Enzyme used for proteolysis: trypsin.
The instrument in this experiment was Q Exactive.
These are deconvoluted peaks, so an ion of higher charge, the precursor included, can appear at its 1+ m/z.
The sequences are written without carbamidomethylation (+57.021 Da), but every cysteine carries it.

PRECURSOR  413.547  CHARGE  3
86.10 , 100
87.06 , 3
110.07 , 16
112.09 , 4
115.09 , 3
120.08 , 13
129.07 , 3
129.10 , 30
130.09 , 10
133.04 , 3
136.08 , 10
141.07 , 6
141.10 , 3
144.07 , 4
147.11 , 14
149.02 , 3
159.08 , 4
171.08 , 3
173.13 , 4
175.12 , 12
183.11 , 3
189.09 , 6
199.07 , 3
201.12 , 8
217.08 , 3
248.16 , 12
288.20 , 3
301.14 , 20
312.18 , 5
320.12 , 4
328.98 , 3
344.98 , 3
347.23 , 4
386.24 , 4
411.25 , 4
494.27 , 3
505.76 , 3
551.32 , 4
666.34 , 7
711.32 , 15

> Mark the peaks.
86.10	imm L/I
120.08	imm F
129.10	y1-H2O
130.09	y1-NH3
147.11	y1
189.09	internal-DT-CO
199.07	internal-DT-H2O
201.12	a2
217.08	internal-DT
248.16	y2
320.12	internal-DGF
347.23	y3
505.76	y9²⁺
551.32	y5
666.34	y6

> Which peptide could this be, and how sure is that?
IDTDKDGFVTK, probability 99%

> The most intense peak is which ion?
mz=86.10; ion=imm L/I; description=the immonium ion of leucine or isoleucine